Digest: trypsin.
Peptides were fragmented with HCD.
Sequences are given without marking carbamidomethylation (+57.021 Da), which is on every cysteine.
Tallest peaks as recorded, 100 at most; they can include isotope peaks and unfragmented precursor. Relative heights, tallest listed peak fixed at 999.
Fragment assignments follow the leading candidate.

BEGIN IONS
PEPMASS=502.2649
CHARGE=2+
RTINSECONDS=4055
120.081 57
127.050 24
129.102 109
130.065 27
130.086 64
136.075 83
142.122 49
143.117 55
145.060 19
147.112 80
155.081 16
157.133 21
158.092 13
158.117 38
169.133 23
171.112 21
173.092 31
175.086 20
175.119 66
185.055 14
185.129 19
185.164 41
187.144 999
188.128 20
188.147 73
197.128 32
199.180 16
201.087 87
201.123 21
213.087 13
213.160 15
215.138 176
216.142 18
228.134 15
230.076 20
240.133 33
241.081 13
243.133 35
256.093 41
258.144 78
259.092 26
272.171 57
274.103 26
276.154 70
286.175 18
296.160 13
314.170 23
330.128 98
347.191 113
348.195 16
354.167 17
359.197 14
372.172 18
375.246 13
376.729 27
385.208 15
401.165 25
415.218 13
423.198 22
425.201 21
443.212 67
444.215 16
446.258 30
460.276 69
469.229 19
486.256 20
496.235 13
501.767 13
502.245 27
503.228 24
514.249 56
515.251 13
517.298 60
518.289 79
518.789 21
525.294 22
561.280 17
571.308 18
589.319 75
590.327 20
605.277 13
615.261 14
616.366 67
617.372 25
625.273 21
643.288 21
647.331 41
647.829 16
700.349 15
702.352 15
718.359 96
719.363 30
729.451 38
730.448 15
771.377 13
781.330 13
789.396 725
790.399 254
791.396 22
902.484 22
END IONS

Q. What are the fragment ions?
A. 147.112 [y(1) +K], 276.154 [y(2) +E], 347.191 [y(3) +A], 460.276 [y(4) +L], 589.319 [y(5) +Q[+0.9840]], 718.359 [y(6) +E], 789.396 [y(7) +A], 902.484 [y(8) +I], 215.138 [b(2) +TI], 286.175 [b(3) +A], 415.218 [b(4) +E], 129.102 [y(1)-H2O], 130.086 [y(1)-NH3], 258.144 [y(2)-H2O], 571.308 [y(5)-H2O], 700.349 [y(6)-H2O], 197.128 [b(2)-H2O], 187.144 [a(2)], 157.133 [internal IA-CO], 173.092 [internal AE-CO], 185.129 [internal IA], 201.087 [internal AE], 241.081 [internal EQ[+0.9840]-H2O], 243.133 [internal Q[+0.9840]L], 259.092 [internal EQ[+0.9840]], 296.160 [internal IAE-H2O], 314.170 [internal IAE], 330.128 [internal AEQ[+0.9840]], 443.212 [internal IAEQ[+0.9840]], 188.147 [a(2) M+1], 216.142 [b(2) M+1], 348.195 [y(3) M+1], 444.215 [internal IAEQ[+0.9840] M+1], 590.327 [y(5) M+1], 719.363 [y(6) M+1], 790.399 [y(7) M+1], 791.396 [y(7) M+2]

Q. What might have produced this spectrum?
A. TIAEQ[+0.9840]LAEK [0.99]

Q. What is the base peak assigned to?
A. The peak at m/z 187.144 is a(2): the first 2 residues (TI), charge 1+, minus CO.

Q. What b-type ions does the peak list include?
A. b2, b3 and b4.

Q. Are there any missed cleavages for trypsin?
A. None.

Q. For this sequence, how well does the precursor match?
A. Calculation gives m/z 502.2689, hence an error of -8.1 ppm.